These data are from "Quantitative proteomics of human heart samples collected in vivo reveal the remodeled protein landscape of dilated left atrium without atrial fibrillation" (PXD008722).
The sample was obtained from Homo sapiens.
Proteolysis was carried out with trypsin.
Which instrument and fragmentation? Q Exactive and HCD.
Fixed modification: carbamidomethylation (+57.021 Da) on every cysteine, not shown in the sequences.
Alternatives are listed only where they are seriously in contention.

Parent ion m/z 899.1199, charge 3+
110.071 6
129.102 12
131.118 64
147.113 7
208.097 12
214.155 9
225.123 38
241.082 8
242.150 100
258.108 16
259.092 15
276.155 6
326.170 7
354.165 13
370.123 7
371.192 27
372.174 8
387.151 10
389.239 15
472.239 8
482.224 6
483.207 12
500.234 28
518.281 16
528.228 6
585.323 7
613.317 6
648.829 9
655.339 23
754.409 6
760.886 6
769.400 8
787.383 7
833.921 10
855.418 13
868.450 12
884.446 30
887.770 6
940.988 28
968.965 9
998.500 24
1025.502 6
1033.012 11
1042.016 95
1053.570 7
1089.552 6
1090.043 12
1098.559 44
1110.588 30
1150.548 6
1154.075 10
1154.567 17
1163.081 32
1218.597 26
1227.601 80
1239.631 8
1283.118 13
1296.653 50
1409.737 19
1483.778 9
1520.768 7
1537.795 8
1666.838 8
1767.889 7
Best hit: LQEEISDLTEQLGEGGKNVHELEK [0.99]
Molecular formula: C114H187N31O44
Precursor error: +1.1 ppm
Explained intensity: 86%
Bond coverage: 21 of 23
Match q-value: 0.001
Source protein: Myosin-6 (MYH6, P13533)
Precursor neutral mass: 2694.338 Da
Order not fixed by the main ion series: L1-Q2, G16-K17
Ions assigned: y1 at 147.113, y2 at 276.155, y3 at 389.239, y4 at 518.281, y5 at 655.339, y6 at 754.409, y7 at 868.450, y9 at 1053.570, y10 at 1110.588, y11 at 1239.631, y12 at 1296.653, y12^2+ at 648.829, y13 at 1409.737, y14 at 1537.795, y14^2+ at 769.400, y15 at 1666.838, y15^2+ at 833.921, y16 at 1767.889, y16^2+ at 884.446, y17^2+ at 940.988, y18^2+ at 998.500, y19^2+ at 1042.016, y20^2+ at 1098.559, y21^2+ at 1163.081, y22^2+ at 1227.601, b2 at 242.150, b3 at 371.192, b4 at 500.234, b5 at 613.317, y1-18 at 129.102, y14-17 at 1520.768, y14-17^2+ at 760.886, y19-18^2+ at 1033.012, y20-17^2+ at 1090.043, y21-17^2+ at 1154.567, y22-18^2+ at 1218.597, y23-17^2+ at 1283.118, b2-17 at 225.123, b3-17 at 354.165, b4-18 at 482.224, b4-17 at 483.207, a2 at 214.155, a4 at 472.239, a5 at 585.323, int(EE-18) at 241.082, int(QE) at 258.108, int(EE) at 259.092, int(EEI) at 372.174, int(QEE) at 387.151, immonium H at 110.071